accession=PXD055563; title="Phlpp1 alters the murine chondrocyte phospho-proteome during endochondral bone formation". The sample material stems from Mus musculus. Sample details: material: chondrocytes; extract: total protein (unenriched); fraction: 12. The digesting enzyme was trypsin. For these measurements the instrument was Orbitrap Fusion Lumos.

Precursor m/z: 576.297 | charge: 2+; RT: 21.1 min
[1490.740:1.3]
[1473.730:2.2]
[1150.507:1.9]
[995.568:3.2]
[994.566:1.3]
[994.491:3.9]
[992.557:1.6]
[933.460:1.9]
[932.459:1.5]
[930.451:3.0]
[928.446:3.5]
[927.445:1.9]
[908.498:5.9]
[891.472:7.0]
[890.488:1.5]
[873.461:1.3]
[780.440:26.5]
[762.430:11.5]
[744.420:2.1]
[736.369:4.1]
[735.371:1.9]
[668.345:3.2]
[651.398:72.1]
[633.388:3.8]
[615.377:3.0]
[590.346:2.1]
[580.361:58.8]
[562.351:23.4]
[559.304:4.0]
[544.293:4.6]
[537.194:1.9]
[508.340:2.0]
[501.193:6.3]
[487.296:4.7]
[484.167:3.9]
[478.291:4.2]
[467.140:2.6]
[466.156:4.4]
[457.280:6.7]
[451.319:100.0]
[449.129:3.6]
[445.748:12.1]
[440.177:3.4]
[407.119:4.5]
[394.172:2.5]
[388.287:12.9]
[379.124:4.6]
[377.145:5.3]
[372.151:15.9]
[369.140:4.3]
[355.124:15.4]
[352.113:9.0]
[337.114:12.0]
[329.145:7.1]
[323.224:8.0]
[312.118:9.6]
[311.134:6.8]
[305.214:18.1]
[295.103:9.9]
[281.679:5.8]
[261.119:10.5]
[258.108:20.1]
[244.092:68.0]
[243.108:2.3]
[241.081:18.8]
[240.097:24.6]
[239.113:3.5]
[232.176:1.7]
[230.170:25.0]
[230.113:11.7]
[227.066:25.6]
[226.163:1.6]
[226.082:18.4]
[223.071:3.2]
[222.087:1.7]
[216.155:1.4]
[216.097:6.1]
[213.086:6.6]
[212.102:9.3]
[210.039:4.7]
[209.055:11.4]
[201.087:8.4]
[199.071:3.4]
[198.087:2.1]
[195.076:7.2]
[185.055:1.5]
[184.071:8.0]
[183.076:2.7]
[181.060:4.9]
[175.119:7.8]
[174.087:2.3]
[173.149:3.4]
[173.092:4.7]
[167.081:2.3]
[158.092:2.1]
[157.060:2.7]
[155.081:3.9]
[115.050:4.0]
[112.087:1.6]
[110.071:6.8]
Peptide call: DQQEAEK[+304.2071]
Estimated confidence: confident
Formula: C41[13C]7H79N11[15N]2O19
Calculated monoisotopic mass: 1150.5791 Da
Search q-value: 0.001
Protein match: Cytoplasmic dynein 1 heavy chain 1 (Dync1h1, Q9JHU4)
Residues: 3244-3250
Fragment matches: 451.319 y1 | 651.398 y3 | 244.092 b2 | 580.361 y2 | 780.440 y4 | 227.066 b2-NH3 | 240.097 int QE-H2O | 562.351 y2-H2O | 258.108 int QE | 226.082 b2-H2O | 305.214 tag ion | 372.151 b3 | 355.124 b3-NH3 | 445.748 y5-H2O(2+) | 230.113 int QE-CO | 762.430 y4-H2O | 201.087 int EA | 329.145 int QEA | 891.472 y5-NH3 | 311.134 int QEA-H2O | 501.193 b4 | 216.097 a2 | 908.498 y5 | 173.092 int EA-CO | 484.167 b4-NH3 | 633.388 y3-H2O | 183.076 int EA-H2O | 890.488 y5-H2O